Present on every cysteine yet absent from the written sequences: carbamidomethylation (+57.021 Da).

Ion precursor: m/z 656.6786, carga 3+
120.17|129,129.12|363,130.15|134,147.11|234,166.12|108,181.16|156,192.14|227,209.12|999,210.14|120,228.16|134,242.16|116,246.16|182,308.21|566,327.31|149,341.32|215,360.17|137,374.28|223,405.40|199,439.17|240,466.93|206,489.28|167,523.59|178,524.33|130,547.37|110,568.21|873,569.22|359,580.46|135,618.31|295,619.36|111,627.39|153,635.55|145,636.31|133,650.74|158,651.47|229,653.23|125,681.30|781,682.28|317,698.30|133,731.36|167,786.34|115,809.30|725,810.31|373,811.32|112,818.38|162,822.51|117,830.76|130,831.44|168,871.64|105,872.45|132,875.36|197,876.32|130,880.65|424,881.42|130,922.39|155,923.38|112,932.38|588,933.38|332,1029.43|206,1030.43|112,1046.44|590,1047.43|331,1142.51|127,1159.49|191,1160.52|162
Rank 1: AHVMEIQLNGGSIEDKVK (99%)
Modified residues: none; Formula: C84H142N24O28S; Calculated mass: 1967.0146 Da; Error: -0.3 ppm; Explained intensity: 76%; Bond coverage: 16 of 17; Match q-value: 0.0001
What each peak is: [(147.11, "y(1)+"), (246.16, "y(2)+"), (374.28, "y(3)+"), (489.28, "y(4)+"), (618.31, "y(5)+"), (731.36, "y(6)+"), (818.38, "y(7)+"), (875.36, "y(8)+"), (932.38, "y(9)+"), (466.93, "y(9)++"), (1046.44, "y(10)+"), (1159.49, "y(11)+"), (580.46, "y(11)++"), (830.76, "y(15)++"), (880.65, "y(16)++"), (209.12, "b(2)+"), (308.21, "b(3)+"), (439.17, "b(4)+"), (568.21, "b(5)+"), (681.30, "b(6)+"), (341.32, "b(6)++"), (809.30, "b(7)+"), (405.40, "b(7)++"), (922.39, "b(8)+"), (547.37, "b(10)++"), (129.12, "y(1)-H2O+"), (228.16, "y(2)-H2O+"), (181.16, "a(2)+"), (650.74, "precursor-H2O+++"), (569.22, "b(5)+ M+1"), (682.28, "b(6)+ M+1"), (810.31, "b(7)+ M+1"), (876.32, "y(8)+ M+1"), (923.38, "b(8)+ M+1"), (933.38, "y(9)+ M+1"), (1047.43, "y(10)+ M+1"), (1160.52, "y(11)+ M+1")]

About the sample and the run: Species listed for the study: Drosophila melanogaster and Homo sapiens. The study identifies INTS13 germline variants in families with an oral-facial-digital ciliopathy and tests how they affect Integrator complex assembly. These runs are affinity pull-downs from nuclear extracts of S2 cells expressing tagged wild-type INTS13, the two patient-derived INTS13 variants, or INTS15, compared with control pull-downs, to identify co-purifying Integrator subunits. Recorded for this sample: strain: S2. Proteolysis: trypsin. Run on Orbitrap Fusion. Fragment masses are of low resolution, good to about 0.5 m/z.